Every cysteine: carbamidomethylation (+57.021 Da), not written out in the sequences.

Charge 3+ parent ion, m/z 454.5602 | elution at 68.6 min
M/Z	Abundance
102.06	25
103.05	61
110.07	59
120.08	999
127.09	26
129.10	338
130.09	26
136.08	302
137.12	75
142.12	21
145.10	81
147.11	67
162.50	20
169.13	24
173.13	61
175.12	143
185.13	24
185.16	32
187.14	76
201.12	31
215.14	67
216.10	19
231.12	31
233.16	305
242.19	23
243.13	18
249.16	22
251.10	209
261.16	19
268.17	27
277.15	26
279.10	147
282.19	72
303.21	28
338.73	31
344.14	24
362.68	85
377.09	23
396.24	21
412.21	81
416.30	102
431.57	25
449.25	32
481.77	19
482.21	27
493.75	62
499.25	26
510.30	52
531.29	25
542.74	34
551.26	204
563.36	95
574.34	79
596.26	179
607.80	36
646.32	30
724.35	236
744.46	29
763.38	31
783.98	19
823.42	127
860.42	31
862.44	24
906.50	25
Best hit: FIN[+0.9840]YVKNCFR
Assignment confidence: 99%
Lower-ranked matches: none
Modified residues: deamidation on N3; Calculated mass: 1360.6598 Da; Cleavages seen: 8 of 9; Source protein: Nucleophosmin (NPM1, P06748); Species: Homo sapiens; Stretches of unproven order: C8-F9
Labelled peaks:
- immonium F, 120.08
- immonium Y, 136.08
- y1, 175.12
- a2, 233.16
- internal N[+0.9840]Y-28, 251.10
- b2, 261.16
- internal N[+0.9840]Y, 279.10
- y5^2+, 362.68
- y6^2+, 412.21
- y3, 482.21
- y7^2+, 493.75
- y8-17^2+, 542.74
- y8^2+, 551.26
- y4, 596.26
- y9^2+, 607.80
- y5, 724.35
- y6, 823.42
- b7-18, 862.44

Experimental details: Sample: Homo sapiens. Sample details: material: UPS1 protein standard spike-in; dose: 300 fmol UPS1; method: Q Exactive shotgun LC-MS/MS. Digest: trypsin. Precursors were fragmented using HCD.